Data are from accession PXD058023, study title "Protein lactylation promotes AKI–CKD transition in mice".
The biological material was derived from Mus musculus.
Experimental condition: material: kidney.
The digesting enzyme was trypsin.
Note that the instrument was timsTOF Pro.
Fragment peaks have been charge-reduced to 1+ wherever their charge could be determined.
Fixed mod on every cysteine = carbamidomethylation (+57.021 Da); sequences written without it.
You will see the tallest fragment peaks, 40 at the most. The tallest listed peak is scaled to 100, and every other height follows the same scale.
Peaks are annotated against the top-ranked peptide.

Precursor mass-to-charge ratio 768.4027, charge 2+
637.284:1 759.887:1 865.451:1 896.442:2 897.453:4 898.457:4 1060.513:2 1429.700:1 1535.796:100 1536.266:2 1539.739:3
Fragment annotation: none made
Peptide call: no confident match
Neutral mass: 1534.791 Da